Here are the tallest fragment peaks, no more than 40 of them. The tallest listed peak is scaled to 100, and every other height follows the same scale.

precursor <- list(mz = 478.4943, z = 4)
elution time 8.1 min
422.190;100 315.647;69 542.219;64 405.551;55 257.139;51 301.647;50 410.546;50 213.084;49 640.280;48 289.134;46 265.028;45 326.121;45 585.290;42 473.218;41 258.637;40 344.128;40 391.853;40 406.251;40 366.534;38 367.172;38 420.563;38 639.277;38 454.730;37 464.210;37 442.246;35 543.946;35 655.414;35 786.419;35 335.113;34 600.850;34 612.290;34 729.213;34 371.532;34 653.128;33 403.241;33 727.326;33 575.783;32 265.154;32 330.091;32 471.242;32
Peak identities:
m/z 473.218: y4
m/z 422.190: b3 +HFH
m/z 315.647: b5^2+ +HA
m/z 575.783: y10-18^2+
m/z 612.290: b5-18
m/z 257.139: a2
Suggested sequence: HFHHALPPARHHPDLE
Assignment confidence: 60%
Not ruled out: none

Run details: Organism(s): Mus musculus. Conditions of this sample: material: hippocampus; extract: endogenous peptide extract. Keep in mind that nobody digested this sample with a protease before measuring it. Source instrument: timsTOF HT.